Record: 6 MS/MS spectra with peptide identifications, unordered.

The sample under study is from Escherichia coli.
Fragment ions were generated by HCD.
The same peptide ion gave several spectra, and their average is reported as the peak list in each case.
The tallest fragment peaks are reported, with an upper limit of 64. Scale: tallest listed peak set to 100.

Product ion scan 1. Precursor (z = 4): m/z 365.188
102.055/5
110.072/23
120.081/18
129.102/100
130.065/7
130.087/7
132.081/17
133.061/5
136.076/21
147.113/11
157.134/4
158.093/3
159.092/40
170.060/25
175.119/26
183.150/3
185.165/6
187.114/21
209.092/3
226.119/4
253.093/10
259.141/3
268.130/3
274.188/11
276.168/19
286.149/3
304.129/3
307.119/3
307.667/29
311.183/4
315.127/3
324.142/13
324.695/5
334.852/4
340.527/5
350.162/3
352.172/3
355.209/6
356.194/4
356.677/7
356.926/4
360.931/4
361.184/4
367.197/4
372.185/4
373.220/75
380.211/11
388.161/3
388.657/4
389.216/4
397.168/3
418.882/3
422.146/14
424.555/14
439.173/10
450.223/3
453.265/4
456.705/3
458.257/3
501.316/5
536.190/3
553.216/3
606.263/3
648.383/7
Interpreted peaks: 102.06: immonium E | 110.07: immonium H | 120.08: immonium F | 158.09: y1-NH3 | 159.09: immonium W | 175.12: y1 | 187.11: y3++ | 253.09: HD internal | 259.14: y2-NH3 | 276.17: y2 | 324.14: b2 | 324.70: y5++ | 340.53: y8+++ | 355.21: y3-H2O | 356.19: y3-NH3 | 360.93: parent-NH3++++ | 361.18: parent-NH3++++ iso1 | 372.19: NKE internal | 373.22: y3 | 380.21: y6-H2O++ | 389.22: y6++ | 397.17: b6-NH3++ | 424.56: y10+++ | 439.17: b3 | 453.27: y7++ | 501.32: y4 | 536.19: b4-NH3 | 553.22: b4 | 648.38: y5
Plausible peptides: {"WHDNKEFKPTR": 0.99}
Matched intensity: 51% | Order taken from the database: none

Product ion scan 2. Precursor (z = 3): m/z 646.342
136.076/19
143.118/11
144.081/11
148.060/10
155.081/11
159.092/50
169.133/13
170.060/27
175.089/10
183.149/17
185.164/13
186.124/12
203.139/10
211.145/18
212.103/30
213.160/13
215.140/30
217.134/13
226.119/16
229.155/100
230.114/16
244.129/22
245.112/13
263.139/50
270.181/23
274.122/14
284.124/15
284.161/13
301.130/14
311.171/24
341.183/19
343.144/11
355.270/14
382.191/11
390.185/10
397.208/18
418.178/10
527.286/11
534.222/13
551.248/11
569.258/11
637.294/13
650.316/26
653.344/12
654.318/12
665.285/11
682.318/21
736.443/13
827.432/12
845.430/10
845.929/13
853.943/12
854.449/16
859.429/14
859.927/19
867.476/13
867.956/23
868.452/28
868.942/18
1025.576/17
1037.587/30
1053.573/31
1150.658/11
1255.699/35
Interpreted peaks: 136.08: immonium Y | 159.09: immonium W | 203.14: y2 | 301.13: b2 | 390.19: b6++ | 654.32: a5 | 665.29: b5-NH3 | 682.32: b5 | 859.43: b14-NH3++ | 859.93: b14-NH3++ iso1 | 867.48: y15-NH3++ | 867.96: b14++ | 868.45: b14++ iso1 | 868.94: b14++ iso2 | 1255.70: y11
Plausible peptides: {"WNMLHPLETPRVPYIA": 0.90}
Matched intensity: 25% | Order taken from the database: W1-N2, M3-H5, L7-Y14, I15-A16

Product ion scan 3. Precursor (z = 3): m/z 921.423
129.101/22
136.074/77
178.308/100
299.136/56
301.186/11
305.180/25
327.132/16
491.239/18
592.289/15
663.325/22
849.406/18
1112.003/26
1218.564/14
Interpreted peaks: 129.10: y1-H2O | 136.07: immonium Y | 299.14: a2 | 305.18: y3 | 327.13: b2 | 491.24: y5 | 592.29: y6 | 663.33: y7 | 849.41: y8 | 1112.00: y23++ | 1218.56: y26++
Plausible peptides: {"YYGGVTAGGDGGLKNDGTTEWATGETGK": 0.90}
Matched intensity: 74% | Order taken from the database: G3-V5, T6-E20, G24-E25, T26-K28

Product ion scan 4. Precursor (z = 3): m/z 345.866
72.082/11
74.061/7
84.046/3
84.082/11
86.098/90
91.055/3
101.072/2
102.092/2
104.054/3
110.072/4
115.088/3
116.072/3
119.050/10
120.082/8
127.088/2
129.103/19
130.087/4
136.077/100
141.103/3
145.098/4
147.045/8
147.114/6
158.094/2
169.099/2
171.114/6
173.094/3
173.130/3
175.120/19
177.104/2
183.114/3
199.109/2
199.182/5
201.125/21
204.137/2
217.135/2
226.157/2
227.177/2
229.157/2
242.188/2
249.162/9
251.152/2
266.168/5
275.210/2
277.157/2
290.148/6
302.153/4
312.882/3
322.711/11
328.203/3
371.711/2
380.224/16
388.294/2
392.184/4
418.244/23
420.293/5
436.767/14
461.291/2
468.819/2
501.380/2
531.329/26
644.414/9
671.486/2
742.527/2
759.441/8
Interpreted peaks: 84.08: immonium K-NH3 | 86.10: immonium L/I | 136.08: immonium Y | 158.09: y1-NH3 | 175.12: y1 | 199.18: II-CO internal | 227.18: II internal | 242.19: IK internal | 249.16: a2 | 266.17: y4++ | 277.16: b2 | 290.15: y2 | 322.71: y5++ | 371.71: y6-NH3++ | 380.22: y6++ | 392.18: b3 | 418.24: y3 | 436.77: y7++ | 531.33: y4 | 644.41: y5 | 759.44: y6
Plausible peptides: {"YLDIIKDR": 0.99}
Matched intensity: 67% | Order taken from the database: none

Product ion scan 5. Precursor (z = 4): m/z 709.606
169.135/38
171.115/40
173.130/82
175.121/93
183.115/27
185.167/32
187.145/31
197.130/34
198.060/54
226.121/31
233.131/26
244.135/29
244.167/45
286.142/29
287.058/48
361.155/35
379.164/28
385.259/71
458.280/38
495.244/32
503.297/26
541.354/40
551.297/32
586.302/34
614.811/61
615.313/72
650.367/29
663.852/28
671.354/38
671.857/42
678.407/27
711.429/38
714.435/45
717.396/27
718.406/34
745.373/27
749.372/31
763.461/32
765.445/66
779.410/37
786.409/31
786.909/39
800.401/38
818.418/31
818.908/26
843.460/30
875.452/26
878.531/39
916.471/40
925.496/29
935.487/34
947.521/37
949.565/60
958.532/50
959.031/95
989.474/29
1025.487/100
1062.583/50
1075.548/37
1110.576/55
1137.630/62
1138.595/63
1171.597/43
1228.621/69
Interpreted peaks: 175.12: y1 | 361.16: YNT-H2O internal | 379.16: YNT internal | 385.26: y3 | 541.35: y5 | 678.41: y6 | 749.37: y15++ | 765.45: y7 | 878.53: y8 | 925.50: y19-H2O++ | 949.57: y9 | 1025.49: b9 | 1062.58: y10-H2O | 1137.63: y11
Plausible peptides: {"VYRYNTNGGIVTGDGMGMALSHGVPLR": 0.90}
Matched intensity: 27% | Order taken from the database: V1-G9, I10-T12, G13-M16, G17-M18, G23-V24, P25-L26

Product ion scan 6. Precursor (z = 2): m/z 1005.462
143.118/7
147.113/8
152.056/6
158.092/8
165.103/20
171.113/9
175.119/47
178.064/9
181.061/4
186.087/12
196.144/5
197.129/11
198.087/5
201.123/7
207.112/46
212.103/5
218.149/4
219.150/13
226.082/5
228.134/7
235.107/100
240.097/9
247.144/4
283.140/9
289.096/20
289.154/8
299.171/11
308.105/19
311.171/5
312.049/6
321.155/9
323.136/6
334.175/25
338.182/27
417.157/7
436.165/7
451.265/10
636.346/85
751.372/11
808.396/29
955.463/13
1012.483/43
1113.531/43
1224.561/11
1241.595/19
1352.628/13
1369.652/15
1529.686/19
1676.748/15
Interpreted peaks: 143.12: AV-CO internal | 158.09: y1-NH3 | 171.11: AV internal | 175.12: y1 | 186.09: GQ internal | 207.11: a2 | 219.15: VF-CO internal | 235.11: b2 | 247.14: VF internal | 289.10: C[+57.0215]Q internal | 299.17: GQI internal | 308.11: FC[+57.0215] internal | 321.16: y2-NH3 | 334.18: b3 | 338.18: y2 | 417.16: C[+57.0215]QQ internal | 436.17: FC[+57.0215]Q internal | 451.27: y3 | 636.35: y5 | 751.37: y6 | 808.40: y7 | 955.46: y8 | 1012.48: y9 | 1113.53: y10 | 1224.56: y11-NH3 | 1241.60: y11 | 1352.63: y12-NH3 | 1369.65: y12 | 1529.69: y13 | 1676.75: y14
Plausible peptides: {"YAVFC[+57.0215]QQTGFGDGQIYR": 0.99}
Matched intensity: 83% | Order taken from the database: Y1-A2, G13-Q14